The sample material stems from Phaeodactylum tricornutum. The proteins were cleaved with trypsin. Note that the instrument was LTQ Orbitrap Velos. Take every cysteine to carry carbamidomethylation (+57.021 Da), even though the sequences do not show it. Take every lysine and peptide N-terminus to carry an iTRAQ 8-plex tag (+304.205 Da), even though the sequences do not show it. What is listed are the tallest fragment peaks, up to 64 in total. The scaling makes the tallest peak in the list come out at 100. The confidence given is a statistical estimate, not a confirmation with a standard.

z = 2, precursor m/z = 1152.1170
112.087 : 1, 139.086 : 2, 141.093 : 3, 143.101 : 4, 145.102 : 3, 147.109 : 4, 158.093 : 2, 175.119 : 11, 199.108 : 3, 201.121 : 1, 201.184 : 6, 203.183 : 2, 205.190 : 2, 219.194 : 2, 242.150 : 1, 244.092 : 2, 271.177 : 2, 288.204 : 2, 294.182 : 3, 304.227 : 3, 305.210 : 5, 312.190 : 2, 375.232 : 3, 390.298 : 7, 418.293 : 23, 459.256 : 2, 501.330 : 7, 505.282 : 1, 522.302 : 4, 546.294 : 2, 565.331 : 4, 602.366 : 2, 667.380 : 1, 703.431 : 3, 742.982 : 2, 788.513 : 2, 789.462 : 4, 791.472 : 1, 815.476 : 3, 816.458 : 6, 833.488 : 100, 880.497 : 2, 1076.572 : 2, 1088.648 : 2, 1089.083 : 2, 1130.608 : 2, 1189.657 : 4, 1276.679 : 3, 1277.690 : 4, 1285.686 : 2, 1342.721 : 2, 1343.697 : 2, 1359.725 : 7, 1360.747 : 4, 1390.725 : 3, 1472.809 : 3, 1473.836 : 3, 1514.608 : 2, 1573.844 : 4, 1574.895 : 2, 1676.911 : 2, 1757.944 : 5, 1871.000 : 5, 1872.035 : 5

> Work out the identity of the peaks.
mz,ion
175.119,y1+
288.204,y2+
375.232,y3+
522.302,y4+
833.488,y7+
1076.572,y9+
1189.657,y10+
1276.679,y11+
418.293,b1+
565.331,b2+
880.497,b5+
158.093,y1-NH3+
271.177,y2-NH3+
505.282,y4-NH3+
815.476,y7-H2O+
816.458,y7-NH3+
1359.725,y12-CH4SO+
1472.809,y13-CH4SO+
501.330,b2-CH4SO+
703.431,b4-CH4SO+
390.298,a1+
199.108,PT internal
201.121,SL internal
242.150,LQ internal
244.092,QD internal
294.182,PTL-H2O internal
312.190,PTL internal
459.256,PTLF internal
546.294,PTLFS internal
112.087,immonium R-NH3
305.210,whole tag
1277.690,y11+ isotope

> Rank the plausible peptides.
LM[Oxidation]TTLM[Oxidation]SLQDPTLFSLR (secure, 99%)

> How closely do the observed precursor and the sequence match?
The m/z calculates to 1152.1182, so the error is -1.1 ppm.

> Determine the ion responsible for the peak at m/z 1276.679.
That peak, m/z 1276.679, is y11+: the last 11 residues (SLQDPTLFSLR), charge 1+.